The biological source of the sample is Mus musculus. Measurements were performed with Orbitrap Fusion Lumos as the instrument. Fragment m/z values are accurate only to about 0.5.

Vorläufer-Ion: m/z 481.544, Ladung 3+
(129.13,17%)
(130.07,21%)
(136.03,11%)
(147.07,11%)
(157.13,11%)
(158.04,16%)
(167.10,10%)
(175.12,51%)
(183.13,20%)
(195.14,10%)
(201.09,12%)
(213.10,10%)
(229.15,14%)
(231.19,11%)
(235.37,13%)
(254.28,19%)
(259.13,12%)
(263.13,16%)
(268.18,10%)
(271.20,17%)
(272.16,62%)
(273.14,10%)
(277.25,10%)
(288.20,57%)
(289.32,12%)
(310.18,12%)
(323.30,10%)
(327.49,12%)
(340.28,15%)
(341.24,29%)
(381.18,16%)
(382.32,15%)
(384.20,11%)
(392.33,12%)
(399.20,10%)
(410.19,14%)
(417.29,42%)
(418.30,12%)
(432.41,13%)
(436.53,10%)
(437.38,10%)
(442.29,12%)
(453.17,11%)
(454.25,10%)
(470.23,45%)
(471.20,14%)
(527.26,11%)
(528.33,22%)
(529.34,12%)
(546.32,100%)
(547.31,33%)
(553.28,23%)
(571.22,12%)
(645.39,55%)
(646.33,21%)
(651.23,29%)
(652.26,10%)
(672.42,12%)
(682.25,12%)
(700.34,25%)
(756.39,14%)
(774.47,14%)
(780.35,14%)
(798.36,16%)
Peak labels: 175.12 (y1 +R); 288.20 (y2 +L); 417.29 (y3 +E); 546.32 (y4 +E); 645.39 (y5 +V); 323.30 (y5++); 774.47 (y6 +E); 272.16 (b2 +RD); 798.36 (b6); 157.13 (y1-H2O); 271.20 (y2-NH3); 528.33 (y4-H2O); 470.23 (b4-H3PO4); 651.23 (b5-H2O); 700.34 (b6-H3PO4); 129.13 (a1); 418.30 (y3 iso1); 471.20 (b4-H3PO4 iso1); 547.31 (y4 iso1); 646.33 (y5 iso1); 652.26 (b5-H2O iso1)
Ranked matches:
#1 RDS[+79.9663]ETEVEELR [98%]
Elemental formula: C54H92N17O27P | Cleavages seen: 7 of 10